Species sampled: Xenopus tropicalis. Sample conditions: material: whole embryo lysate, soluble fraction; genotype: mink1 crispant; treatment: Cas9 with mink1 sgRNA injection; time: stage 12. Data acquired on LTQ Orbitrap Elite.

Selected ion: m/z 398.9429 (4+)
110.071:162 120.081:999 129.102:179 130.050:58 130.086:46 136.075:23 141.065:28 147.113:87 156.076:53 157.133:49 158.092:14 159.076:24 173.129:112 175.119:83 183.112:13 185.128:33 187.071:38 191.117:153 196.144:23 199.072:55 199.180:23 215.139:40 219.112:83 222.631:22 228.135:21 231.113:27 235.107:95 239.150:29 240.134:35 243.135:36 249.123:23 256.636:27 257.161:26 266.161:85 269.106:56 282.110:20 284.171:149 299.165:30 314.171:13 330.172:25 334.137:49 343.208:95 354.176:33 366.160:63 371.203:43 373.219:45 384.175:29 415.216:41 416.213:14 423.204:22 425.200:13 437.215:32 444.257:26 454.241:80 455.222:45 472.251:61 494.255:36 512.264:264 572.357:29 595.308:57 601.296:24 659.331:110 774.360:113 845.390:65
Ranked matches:
  KQNTQ[+0.9840]FADFPMHK	98%
PTMs: deamidation on Q5
Chemical formula: C71H105N19O21S
Theoretical neutral mass: 1591.7453 Da
Intensity explained: 75%
Precursor neutral mass: 1591.742 Da
Residues the ladder does not order: K1-Q2
Fragment assignments:
110.071 162 imm(H)
120.081 999 b2-H2O^2
129.102 179 y1-H2O
130.050 58 unknown
130.086 46 y1-NH3
136.075 23 unknown
141.065 28 unknown
147.113 87 y1
156.076 53 unknown
157.133 49 unknown
158.092 14 unknown
159.076 24 int. AD-CO
173.129 112 unknown
175.119 83 unknown
183.112 13 unknown
185.128 33 unknown
187.071 38 int. AD
191.117 153 int. FA-CO
196.144 23 unknown
199.072 55 unknown
199.180 23 unknown
215.139 40 unknown
219.112 83 int. FA
222.631 22 unknown
228.135 21 unknown
231.113 27 unknown
235.107 95 unknown
239.150 29 b2-H2O
240.134 35 b2-NH3
243.135 36 unknown
249.123 23 unknown
256.636 27 y4^2
257.161 26 b2
266.161 85 y2-H2O
269.106 56 int. MH
282.110 20 unknown
284.171 149 y2
299.165 30 unknown
314.171 13 unknown
330.172 25 y5^2
334.137 49 int. FAD
343.208 95 a3
354.176 33 b3-NH3
366.160 63 int. PMH
371.203 43 b3
373.219 45 unknown
384.175 29 unknown
415.216 41 y3
416.213 14 y3 13C
423.204 22 y7^2
425.200 13 unknown
437.215 32 unknown
444.257 26 a4
454.241 80 b4-H2O
455.222 45 b4-NH3
472.251 61 b4
494.255 36 y4-H2O
512.264 264 y4
572.357 29 unknown
595.308 57 unknown
601.296 24 b5
659.331 110 y5
774.360 113 y6
845.390 65 y7